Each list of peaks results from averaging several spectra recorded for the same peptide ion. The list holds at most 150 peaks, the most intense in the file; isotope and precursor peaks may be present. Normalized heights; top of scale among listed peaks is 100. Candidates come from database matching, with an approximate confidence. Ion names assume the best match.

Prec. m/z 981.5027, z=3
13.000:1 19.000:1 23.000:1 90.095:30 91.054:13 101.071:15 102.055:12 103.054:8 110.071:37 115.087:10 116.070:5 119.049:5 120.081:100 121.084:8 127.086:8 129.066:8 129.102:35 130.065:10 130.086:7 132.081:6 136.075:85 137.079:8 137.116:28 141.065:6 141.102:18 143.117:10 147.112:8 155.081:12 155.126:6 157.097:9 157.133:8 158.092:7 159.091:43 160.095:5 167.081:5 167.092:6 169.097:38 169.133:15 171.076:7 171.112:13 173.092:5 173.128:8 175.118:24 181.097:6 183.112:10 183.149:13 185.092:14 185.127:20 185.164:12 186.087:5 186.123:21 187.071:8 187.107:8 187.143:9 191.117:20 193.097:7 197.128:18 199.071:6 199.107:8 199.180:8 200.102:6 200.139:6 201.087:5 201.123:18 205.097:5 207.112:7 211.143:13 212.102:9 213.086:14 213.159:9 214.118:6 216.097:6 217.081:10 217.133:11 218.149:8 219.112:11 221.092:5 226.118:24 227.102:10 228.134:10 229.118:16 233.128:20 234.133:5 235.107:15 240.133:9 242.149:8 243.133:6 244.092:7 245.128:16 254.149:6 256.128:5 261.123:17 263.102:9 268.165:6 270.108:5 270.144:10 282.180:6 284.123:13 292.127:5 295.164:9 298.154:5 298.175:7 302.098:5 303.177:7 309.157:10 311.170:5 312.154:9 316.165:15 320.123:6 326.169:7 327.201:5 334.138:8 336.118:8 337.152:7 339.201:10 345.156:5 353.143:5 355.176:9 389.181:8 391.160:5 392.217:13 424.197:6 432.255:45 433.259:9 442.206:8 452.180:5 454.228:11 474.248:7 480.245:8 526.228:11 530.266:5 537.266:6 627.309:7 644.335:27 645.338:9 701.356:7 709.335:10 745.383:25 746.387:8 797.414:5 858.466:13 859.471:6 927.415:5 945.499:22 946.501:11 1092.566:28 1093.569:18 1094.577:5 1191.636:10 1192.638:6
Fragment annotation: immonium F at 120.08, immonium Y at 136.08, y4 at 432.26, immonium W at 159.09, y10 at 1092.57, y6 at 644.34, y7 at 745.38, y1 at 175.12, y9 at 945.50, a2 at 191.12, y10 isotope at 1093.57, int(PDA) at 284.12, y8 at 858.47, y9 isotope at 946.50, b2 at 219.11, y11 at 1191.64, y4 isotope at 433.26, y6 isotope at 645.34, b3 at 334.14, immonium F isotope at 121.08, y7 isotope at 746.39, immonium Y isotope at 137.08, int(DGY) at 336.12, y1-17 at 158.09, y6-17 at 627.31, y8 isotope at 859.47, y11 isotope at 1192.64, int(FDG) at 320.12, b4 at 391.16, int(TKP) at 327.20, y10 2nd isotope at 1094.58, int(WGT) at 345.16, immonium W isotope at 160.10
Best candidate: AFDGYWGTKPK(+58.01)IDTLVFSITPDASVR
Confidence: highly likely
Elemental formula: C136H204N32O41

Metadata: Sample from Escherichia coli. Ion dissociation was performed by HCD.